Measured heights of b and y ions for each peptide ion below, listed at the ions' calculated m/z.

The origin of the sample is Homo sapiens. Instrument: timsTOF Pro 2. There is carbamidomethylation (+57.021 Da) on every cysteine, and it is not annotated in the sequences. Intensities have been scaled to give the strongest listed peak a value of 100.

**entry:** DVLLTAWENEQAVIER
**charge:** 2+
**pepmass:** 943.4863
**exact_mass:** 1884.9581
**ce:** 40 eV
m/z,abundance,ion
215.103,62,b2
328.187,100,b3
441.271,65,b4
542.318,72,b5
587.351,62,y5
613.356,68,b6
799.435,46,b7
958.495,26,y8
1087.538,63,y9
1273.617,67,y10
1344.654,26,y11
1445.702,11,y12

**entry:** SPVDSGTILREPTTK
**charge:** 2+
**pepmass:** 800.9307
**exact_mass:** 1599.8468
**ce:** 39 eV
m/z,abundance,ion
399.187,48,b4
446.261,44,y4
486.219,100,b5
644.289,28,b7
757.373,20,b8
957.573,25,y8
1026.558,32,b10
1058.620,28,y9
1115.642,57,y10
1202.674,49,y11
1252.653,25,b12
1317.701,24,y12
1416.769,24,y13
1454.749,43,b14

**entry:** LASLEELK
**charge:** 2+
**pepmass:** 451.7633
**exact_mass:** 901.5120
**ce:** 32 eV
m/z,abundance,ion
260.197,94,y2
272.160,69,b3
389.239,100,y3
518.282,66,y4
631.366,52,y5
718.398,98,y6
789.435,41,y7

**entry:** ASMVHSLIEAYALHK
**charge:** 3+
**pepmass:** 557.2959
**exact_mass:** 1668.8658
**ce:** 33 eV
m/z,abundance,ion
284.172,44,y2
351.700,64,y6²⁺
397.256,34,y3
468.293,37,y4
526.244,43,b5
613.276,53,b6
631.356,50,y5
637.316,16,b12²⁺
641.351,83,y11²⁺
702.393,100,y6
726.360,25,b7
831.436,35,y7
839.444,7,b8
944.520,15,y8
968.487,22,b9
1144.636,49,y10
1273.625,52,b12

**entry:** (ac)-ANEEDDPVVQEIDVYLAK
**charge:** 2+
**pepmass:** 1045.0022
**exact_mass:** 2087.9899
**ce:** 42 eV
m/z,abundance,ion
331.234,71,y3
357.140,100,b3
486.183,44,b4
494.297,78,y4
601.210,88,b5
708.393,75,y6
716.237,92,b6
813.290,99,b7
821.477,93,y7
912.358,64,b8
950.519,86,y8
1011.427,77,b9
1078.578,70,y9
1177.646,79,y10
1268.528,12,b11
1276.715,40,y11
1373.767,38,y12
1488.794,34,y13
1603.821,29,y14

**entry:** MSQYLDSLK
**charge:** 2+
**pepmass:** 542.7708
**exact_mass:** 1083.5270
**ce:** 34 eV
m/z,abundance,ion
347.229,98,y3
462.256,100,y4
510.202,77,b4
575.340,91,y5
738.313,71,b6
738.403,85,y6
866.462,75,y7
953.494,27,y8

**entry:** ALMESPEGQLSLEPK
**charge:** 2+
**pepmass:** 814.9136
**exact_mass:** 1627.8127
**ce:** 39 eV
m/z,abundance,ion
244.166,81,y2
316.169,100,b3
445.212,53,b4
486.292,44,y4
532.244,50,b5
573.324,44,y5
629.296,36,b6
686.408,40,y6
814.467,54,y7
815.360,58,b8
871.488,56,y8
1056.503,33,b10
1097.584,56,y10
1143.535,47,b11
1184.616,20,y11
1313.658,48,y12

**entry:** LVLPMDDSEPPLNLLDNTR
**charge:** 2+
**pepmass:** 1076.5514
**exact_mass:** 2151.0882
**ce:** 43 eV
m/z,abundance,ion
731.405,53,y6
784.391,100,b7
845.448,96,y7
1000.466,69,b9
1097.518,11,b10
1152.637,71,y10
1307.655,58,b12
1421.698,66,b13

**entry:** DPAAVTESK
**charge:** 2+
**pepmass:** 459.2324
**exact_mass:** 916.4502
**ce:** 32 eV
m/z,abundance,ion
234.145,100,y2
284.124,80,b3
363.187,46,y3
464.235,74,y4
563.304,53,y5
634.341,42,y6
705.378,12,y7

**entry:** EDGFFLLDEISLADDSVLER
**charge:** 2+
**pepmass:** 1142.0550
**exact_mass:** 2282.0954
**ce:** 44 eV
m/z,abundance,ion
417.246,85,y3
449.167,56,b4
596.235,100,b5
603.346,65,y5
709.319,61,b6
822.403,47,b7
833.400,41,y7
904.437,98,y8
1017.521,23,y9
1104.553,52,y10
1179.557,39,b10
1217.637,70,y11
1266.589,28,b11
1461.707,11,y13
1574.791,31,y14

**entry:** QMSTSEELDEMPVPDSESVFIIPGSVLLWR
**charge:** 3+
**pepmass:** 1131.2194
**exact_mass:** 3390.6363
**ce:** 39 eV
m/z,abundance,ion
520.816,12,y9²⁺
535.218,100,b5
664.261,49,b6
906.387,63,b8
927.541,70,y8
958.020,72,y17²⁺
1040.625,76,y9
1150.457,51,b10
1153.709,22,y10
1281.497,52,b11
1300.778,12,y11

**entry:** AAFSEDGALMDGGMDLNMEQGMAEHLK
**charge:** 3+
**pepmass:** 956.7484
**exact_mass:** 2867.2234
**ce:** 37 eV
m/z,abundance,ion
290.150,59,b3
377.182,10,b4
506.225,55,b5
621.251,53,b6
644.295,91,y11²⁺
678.273,81,b7
700.837,66,y12²⁺
749.310,54,b8
758.350,62,y13²⁺
785.397,73,y7
823.870,100,y14²⁺
862.394,20,b9
880.892,64,y16²⁺
938.405,73,y17²⁺
993.435,47,b10
1003.926,37,y18²⁺
1042.499,48,y9
1060.468,90,y19²⁺
1095.986,9,y20²⁺
1182.010,68,y22²⁺
1222.505,36,b13
1290.048,48,y24²⁺

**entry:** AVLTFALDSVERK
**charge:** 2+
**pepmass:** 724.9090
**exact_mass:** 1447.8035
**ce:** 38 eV
m/z,abundance,ion
385.245,75,b4
432.257,45,y3
603.350,78,b6
618.357,43,y5
733.384,100,y6
846.468,54,y7
917.505,11,y8
1064.573,40,y9
1165.621,55,y10
1278.705,37,y11

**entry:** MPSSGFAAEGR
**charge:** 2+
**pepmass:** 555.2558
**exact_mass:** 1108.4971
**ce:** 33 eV
m/z,abundance,ion
403.165,48,b4
432.220,43,y4
503.257,79,y5
650.326,56,y6
707.347,30,y7
794.379,54,y8
881.411,100,y9
978.464,47,y10